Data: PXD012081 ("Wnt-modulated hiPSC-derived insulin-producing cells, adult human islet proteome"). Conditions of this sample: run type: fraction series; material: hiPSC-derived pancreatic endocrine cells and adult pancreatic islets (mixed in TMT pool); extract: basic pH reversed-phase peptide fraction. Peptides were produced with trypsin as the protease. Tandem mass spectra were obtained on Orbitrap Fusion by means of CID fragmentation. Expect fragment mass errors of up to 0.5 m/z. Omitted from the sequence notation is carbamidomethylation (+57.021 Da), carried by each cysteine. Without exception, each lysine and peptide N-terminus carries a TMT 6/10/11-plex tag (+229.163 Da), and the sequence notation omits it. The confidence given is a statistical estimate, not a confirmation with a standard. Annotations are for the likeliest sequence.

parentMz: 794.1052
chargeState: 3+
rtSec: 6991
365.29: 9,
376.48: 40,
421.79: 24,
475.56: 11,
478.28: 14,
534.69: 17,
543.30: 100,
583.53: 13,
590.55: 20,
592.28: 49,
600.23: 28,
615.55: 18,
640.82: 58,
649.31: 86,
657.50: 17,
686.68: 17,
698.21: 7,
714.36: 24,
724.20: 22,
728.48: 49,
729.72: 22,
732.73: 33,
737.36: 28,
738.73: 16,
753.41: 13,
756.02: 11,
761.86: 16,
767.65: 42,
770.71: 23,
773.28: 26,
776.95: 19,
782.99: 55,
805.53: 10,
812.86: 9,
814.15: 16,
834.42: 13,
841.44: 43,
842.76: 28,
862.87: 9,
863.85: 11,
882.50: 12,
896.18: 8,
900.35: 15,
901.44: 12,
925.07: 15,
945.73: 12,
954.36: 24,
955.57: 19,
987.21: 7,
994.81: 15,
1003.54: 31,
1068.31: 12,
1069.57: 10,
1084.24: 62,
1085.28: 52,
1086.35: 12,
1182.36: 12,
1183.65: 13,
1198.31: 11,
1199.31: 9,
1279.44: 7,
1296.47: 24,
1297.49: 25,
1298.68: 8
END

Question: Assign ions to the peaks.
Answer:
376.48 → y1
737.36 → y4
900.35 → y5
987.21 → y6
1084.24 → y7
1198.31 → y8
770.71 → y11++
728.48 → b6
841.44 → b7
534.69 → b9++
592.28 → b10++
1296.47 → b11
649.31 → b11++
896.18 → b15++
1279.44 → b11-NH3
954.36 → y15++ or b8
1085.28 → y7 isotope
1199.31 → y8 isotope

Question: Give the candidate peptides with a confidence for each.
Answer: TAAAAIILNNNPSYM(ox)DVK
Reliability: confident, 99%